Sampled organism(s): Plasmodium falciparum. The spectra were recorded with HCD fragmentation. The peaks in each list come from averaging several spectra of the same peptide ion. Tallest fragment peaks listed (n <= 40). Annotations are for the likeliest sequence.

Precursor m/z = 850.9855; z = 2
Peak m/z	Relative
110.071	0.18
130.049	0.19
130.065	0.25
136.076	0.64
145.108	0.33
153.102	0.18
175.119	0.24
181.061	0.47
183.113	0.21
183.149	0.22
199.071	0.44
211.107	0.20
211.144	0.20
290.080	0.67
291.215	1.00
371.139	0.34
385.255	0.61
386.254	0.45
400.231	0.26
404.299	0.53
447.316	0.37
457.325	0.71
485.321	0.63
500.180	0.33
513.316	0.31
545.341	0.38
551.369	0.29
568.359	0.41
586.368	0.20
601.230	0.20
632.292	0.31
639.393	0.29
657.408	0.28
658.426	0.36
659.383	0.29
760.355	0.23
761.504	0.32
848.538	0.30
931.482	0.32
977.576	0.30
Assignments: {"cleaved tag": 145.11, "y1": 175.12, "y3": 385.26, "b3": 386.25, "a4": 457.33, "b4": 485.32, "b5-H2O": 568.36, "b5": 586.37, "b6-H2O": 639.39, "b6": 657.41, "y7": 931.48}
Peptide: (+144.10)-LAGVTALSC(+57.02)WLPLR (secure)
PTMs: an iTRAQ 4-plex tag on the N-terminus and carbamidomethylation on C9
Calculated monoisotopic mass: 1699.9565 Da
Explained intensity: 31%
Backbone bonds with an ion: 7 of 13